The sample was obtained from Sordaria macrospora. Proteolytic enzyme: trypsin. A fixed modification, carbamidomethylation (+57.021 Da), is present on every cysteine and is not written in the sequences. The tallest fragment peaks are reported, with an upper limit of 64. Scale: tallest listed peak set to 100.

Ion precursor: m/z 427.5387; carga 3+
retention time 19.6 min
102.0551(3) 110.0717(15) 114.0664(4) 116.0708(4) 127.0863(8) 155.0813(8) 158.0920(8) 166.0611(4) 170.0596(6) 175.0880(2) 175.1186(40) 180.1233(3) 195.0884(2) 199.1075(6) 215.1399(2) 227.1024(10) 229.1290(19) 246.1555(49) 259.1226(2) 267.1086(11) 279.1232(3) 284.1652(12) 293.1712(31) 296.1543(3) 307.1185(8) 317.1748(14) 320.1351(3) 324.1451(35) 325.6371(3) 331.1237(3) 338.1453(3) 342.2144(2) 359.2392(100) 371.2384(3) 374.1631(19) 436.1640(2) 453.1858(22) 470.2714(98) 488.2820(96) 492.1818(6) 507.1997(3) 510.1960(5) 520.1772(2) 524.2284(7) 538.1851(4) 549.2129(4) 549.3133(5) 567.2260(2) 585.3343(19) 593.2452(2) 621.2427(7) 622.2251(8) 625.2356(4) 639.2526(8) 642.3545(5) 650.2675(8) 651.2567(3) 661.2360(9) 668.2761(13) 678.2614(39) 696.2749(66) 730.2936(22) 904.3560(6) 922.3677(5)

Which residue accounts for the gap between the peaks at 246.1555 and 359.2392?
A residue mass of 113.0841, that of leucine or isoleucine (L/I), matches the observed gap of 113.0837.

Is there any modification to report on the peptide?
None to report.

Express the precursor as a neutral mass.
1279.594 Da, where the mass equals 3 times (m/z − 1.00728).

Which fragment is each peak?
mz,ion
175.1186,y1+ +R
246.1555,y2+ +A
359.2392,y3+ +I
180.1233,y3++
488.2820,y4+ +E
585.3343,y5+ +P
293.1712,y5++
642.3545,y6+ +G
324.1451,b2+ +WH
453.1858,b3+ +E
524.2284,b4+ +A
639.2526,b5+ +D
696.2749,b6+ +G
922.3677,b8+ +PE
158.0920,y1-NH3+
229.1290,y2-NH3+
342.2144,y3-NH3+
470.2714,y4-H2O+
284.1652,y5-H2O++
621.2427,b5-H2O+
678.2614,b6-H2O+
904.3560,b8-H2O+
668.2761,a6+
127.0863,int(GP-CO)
155.0813,int(GP)
199.1075,int(PE-CO)
227.1024,int(PE)
267.1086,int(HE)
320.1351,int(HEA-H2O)
338.1453,int(HEA)
102.0551,immonium E
110.0717,immonium H

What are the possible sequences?
#1 WHEADGPEIAR: 99%